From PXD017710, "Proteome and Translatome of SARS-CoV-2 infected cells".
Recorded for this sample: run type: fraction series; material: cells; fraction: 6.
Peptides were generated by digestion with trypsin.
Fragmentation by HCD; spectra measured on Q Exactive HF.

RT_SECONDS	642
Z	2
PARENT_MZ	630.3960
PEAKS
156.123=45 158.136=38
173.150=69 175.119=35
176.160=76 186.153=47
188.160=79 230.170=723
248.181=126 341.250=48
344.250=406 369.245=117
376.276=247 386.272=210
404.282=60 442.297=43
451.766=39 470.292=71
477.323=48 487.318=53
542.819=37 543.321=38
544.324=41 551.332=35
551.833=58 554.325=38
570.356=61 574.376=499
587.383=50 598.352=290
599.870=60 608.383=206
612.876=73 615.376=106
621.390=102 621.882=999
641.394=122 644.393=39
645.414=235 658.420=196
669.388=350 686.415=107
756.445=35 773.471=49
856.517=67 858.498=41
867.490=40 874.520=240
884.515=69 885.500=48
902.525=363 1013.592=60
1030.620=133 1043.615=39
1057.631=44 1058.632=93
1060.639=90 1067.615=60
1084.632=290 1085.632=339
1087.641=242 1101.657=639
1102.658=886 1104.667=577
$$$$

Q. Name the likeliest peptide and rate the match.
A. [+229.1629]-RTQAPTK[+229.1629]
Confidence: very high

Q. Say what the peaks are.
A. cleaved tag = 230.17, y1 = 376.28, b1 = 386.27, b2-NH3 = 470.29, y2 = 477.32, b2 = 487.32, y3 = 574.38, a3 = 587.38, b3-NH3 = 598.35, b3 = 615.38, prec-H2O²⁺ = 621.39, prec-NH3²⁺ = 621.88, y4 = 645.41, a4 = 658.42, b4-NH3 = 669.39, b4 = 686.42, y5-NH3 = 756.45, y5 = 773.47, y6-H2O = 856.52, b6-NH3 = 867.49, y6 = 874.52, b6 = 884.52

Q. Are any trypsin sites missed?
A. Yes: after R1 (1 in all).